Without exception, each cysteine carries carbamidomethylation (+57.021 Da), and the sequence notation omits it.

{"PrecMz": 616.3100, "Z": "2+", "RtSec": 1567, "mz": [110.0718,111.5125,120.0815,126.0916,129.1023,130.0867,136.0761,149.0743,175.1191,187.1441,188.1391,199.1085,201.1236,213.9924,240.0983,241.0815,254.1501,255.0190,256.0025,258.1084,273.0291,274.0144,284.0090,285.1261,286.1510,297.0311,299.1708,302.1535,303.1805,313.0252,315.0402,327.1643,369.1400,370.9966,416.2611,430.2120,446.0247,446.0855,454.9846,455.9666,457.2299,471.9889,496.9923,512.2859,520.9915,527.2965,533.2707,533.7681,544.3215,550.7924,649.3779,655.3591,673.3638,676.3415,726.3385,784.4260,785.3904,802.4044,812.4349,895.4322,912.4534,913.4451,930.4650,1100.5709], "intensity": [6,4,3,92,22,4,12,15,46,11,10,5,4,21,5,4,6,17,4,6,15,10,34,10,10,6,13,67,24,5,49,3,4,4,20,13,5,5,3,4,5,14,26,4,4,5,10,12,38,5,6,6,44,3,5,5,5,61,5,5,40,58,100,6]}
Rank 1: (+42.01)-MKQEEQLQR, 75% / MK(+42.01)QEEQLQR, 25%
Observed mass: 1230.605 Da
Peak labels (best match):
mz,ion
175.1191,y1
240.0983,int(QE-H2O)
258.1084,int(QE)
285.1261,b2-NH3
286.1510,y2-NH3
302.1535,b2
303.1805,y2
416.2611,y3
430.2120,b3
527.2965,y4-NH3
544.3215,y4
655.3591,y5-H2O
673.3638,y5
802.4044,y6
912.4534,y7-H2O
913.4451,y7-NH3
930.4650,y7

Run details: Derived from Homo sapiens. Enzymatic digestion was performed using trypsin. Which fragmentation method? HCD.